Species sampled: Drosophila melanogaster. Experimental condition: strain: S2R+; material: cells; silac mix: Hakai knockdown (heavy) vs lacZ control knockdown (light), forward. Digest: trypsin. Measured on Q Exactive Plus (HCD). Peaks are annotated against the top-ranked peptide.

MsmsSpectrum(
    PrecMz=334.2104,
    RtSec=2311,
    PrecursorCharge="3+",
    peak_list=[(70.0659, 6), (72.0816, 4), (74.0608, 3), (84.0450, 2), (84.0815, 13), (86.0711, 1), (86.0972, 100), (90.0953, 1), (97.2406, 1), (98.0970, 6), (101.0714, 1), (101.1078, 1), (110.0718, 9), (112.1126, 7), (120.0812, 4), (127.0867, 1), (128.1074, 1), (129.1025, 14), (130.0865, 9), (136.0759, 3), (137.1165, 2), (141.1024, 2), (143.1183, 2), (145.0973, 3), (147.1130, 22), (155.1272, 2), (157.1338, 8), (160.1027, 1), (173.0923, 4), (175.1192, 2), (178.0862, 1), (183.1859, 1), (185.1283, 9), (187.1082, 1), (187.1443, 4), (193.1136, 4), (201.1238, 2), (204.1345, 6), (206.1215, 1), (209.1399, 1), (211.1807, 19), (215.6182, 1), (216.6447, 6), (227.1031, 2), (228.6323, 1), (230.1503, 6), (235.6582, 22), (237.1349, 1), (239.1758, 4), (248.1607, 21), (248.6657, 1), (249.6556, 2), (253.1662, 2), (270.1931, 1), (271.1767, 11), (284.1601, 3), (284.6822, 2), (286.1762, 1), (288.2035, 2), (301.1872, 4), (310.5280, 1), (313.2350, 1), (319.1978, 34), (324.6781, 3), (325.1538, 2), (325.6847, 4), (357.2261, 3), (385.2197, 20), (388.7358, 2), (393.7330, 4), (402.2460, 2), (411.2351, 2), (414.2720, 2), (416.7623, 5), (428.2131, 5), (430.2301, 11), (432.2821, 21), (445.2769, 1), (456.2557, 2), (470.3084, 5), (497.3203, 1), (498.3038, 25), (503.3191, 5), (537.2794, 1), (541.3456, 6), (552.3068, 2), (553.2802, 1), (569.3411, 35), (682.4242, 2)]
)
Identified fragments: {"147.1130": "y1", "74.0608": "y1(2+)", "248.1607": "y2", "319.1978": "y3", "160.1027": "y3(2+)", "432.2821": "y4", "216.6447": "y4(2+)", "503.3191": "y5", "270.1931": "b2", "385.2197": "b3", "193.1136": "b3(2+)", "498.3038": "b4", "249.6556": "b4(2+)", "569.3411": "b5", "682.4242": "b6", "129.1025": "y1-H2O", "130.0865": "y1-NH3", "230.1503": "y2-H2O", "301.1872": "y3-H2O", "414.2720": "y4-H2O", "253.1662": "b2-NH3", "127.0867": "b2-NH3(2+)", "357.2261": "a3", "470.3084": "a4", "541.3456": "a5", "145.0973": "int AT-CO", "157.1338": "int IA-CO", "173.0923": "int AT", "185.1283": "int IA", "286.1762": "int IAT", "456.2557": "int RDIA", "84.0815": "immonium K-NH3", "86.0972": "immonium L/I", "101.1078": "immonium K"}
Plausible peptides:
* LRDIAIATK (confidence 0.99)
PTMs: none | Elemental formula: C44H81N13O13 | Error: +1.7 ppm | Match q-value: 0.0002 | Protein: ATPase family AAA domain-containing protein 3A homolog (bor, Q9VEX6) | Neutral mass: 999.609 Da